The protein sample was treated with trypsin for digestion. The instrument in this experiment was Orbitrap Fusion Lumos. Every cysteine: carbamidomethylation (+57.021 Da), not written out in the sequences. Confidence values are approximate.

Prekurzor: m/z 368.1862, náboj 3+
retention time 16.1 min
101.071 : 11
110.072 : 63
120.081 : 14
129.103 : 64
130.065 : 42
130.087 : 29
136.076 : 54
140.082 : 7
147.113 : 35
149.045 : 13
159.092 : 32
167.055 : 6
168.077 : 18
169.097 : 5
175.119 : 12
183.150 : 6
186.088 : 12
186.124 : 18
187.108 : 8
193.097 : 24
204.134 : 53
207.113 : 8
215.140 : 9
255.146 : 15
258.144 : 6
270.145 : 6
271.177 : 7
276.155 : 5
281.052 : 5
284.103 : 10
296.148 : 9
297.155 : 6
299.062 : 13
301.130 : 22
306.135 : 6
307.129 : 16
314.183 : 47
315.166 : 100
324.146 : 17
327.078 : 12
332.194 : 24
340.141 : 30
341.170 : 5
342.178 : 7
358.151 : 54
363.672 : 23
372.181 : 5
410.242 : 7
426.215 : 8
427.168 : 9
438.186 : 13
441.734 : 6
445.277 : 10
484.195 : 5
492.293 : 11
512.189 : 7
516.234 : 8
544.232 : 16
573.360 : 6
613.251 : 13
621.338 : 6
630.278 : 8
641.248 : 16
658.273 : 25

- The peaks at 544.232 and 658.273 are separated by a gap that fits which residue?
  Gap 114.041: asparagine (N), residue mass 114.043.

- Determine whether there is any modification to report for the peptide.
  No, nothing to report.

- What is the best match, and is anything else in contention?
    GYHWNIQGK | 99%

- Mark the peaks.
  immonium Q 101.071, immonium H 110.072, y1-H2O 129.103, y1-NH3 130.087, immonium Y 136.076, y1 147.113, immonium W 159.092, internal QG 186.088, y2-H2O 186.124, y2-NH3 187.108, a2 193.097, y2 204.134, internal YH 301.130, y3-H2O 314.183, y3-NH3 315.166, internal HW 324.146, y3 332.194, b3-H2O 340.141, b3 358.151, internal HWN 438.186, y7 2+ 441.734, y4 445.277, a4 516.234, b4 544.232, a5 630.278, b5-NH3 641.248, b5 658.273